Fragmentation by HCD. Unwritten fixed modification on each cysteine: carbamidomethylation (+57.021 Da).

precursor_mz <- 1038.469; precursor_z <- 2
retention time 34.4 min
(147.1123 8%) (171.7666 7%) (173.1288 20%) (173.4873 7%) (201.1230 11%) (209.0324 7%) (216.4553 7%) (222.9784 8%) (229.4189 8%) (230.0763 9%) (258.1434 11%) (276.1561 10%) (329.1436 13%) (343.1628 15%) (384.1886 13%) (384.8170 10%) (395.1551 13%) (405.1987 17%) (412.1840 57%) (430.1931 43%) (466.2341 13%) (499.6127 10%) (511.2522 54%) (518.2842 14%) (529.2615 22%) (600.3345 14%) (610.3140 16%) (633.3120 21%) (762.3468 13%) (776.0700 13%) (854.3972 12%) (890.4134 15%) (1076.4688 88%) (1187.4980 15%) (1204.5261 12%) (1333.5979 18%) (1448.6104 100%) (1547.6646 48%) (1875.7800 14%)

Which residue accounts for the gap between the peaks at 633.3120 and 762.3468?
The observed gap, 129.0348, agrees with the residue mass of glutamate (E), 129.0426.

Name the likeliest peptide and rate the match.
SLGGDVVDEQGQ(+0.98)QEDLEEK (high, 90%); or SLGGDVVDEQGQQ(+0.98)EDLEEK (very low, 5%)
Localization is not certain.

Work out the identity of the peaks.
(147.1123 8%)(y1) (171.7666 7%)(none) (173.1288 20%)(a2) (173.4873 7%)(none) (201.1230 11%)(b2) (209.0324 7%)(none) (216.4553 7%)(none) (222.9784 8%)(none) (229.4189 8%)(none) (230.0763 9%)(GGD internal) (258.1434 11%)(b3) (276.1561 10%)(y2) (329.1436 13%)(GGDV internal) (343.1628 15%)(LGGD internal) (384.1886 13%)(none) (384.8170 10%)(none) (395.1551 13%)(none) (405.1987 17%)(y3) (412.1840 57%)(b5-H2O) (430.1931 43%)(b5) (466.2341 13%)(none) (499.6127 10%)(none) (511.2522 54%)(b6-H2O) (518.2842 14%)(y4) (529.2615 22%)(b6) (600.3345 14%)(none) (610.3140 16%)(b7-H2O) (633.3120 21%)(y5) (762.3468 13%)(y6) (776.0700 13%)(none) (854.3972 12%)(b9-H2O) (890.4134 15%)(y7) (1076.4688 88%)(y9) (1187.4980 15%)(y10-NH3) (1204.5261 12%)(y10) (1333.5979 18%)(y11) (1448.6104 100%)(y12) (1547.6646 48%)(y13) (1875.7800 14%)(y17)

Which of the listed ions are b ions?
b2, b3, b5 and b6.

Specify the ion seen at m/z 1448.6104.
Peak at m/z 1448.6104, assigned y12: the last 12 residues (DEQGQQEDLEEK), charge 1+.

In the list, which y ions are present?
y1, y2, y3, y4, y5, y6, y7, y9, y10, y11, y12, y13 and y17.